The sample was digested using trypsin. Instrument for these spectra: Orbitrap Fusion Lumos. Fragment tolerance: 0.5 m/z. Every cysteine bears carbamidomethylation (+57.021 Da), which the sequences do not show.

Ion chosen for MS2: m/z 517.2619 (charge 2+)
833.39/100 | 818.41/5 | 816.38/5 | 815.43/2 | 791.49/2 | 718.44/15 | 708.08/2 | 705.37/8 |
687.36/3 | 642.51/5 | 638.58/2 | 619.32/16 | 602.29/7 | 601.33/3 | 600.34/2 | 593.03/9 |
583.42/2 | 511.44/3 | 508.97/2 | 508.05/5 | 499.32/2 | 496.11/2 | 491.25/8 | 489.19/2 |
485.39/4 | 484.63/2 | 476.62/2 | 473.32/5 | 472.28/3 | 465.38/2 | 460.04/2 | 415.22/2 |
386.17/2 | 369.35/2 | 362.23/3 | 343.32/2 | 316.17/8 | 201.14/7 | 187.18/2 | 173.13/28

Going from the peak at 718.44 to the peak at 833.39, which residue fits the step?
The gap equals 114.95 and corresponds to aspartate (D), which has a residue mass of 115.03.

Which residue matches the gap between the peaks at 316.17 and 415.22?
Gap: 99.05 | Match: valine (V) | Residue mass: 99.07

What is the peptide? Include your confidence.
SIDVQEQSK 0.99

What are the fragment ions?
a2 at 173.13 | b2 at 201.14 | b3 at 316.17 | y3 at 362.23 | b4 at 415.22 | y4-H2O at 473.32 | y4 at 491.25 | y5-H2O at 601.33 | y5-NH3 at 602.29 | y5 at 619.32 | y6 at 718.44 | y7-H2O at 815.43 | y7-NH3 at 816.38 | y7 at 833.39

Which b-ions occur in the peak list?
b2, b3 and b4.

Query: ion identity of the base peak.
Peak at m/z 833.39, assigned y7: the last 7 residues (DVQEQSK), charge 1+.

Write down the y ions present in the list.
y3, y4, y5, y6 and y7.

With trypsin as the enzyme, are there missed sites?
Zero missed sites.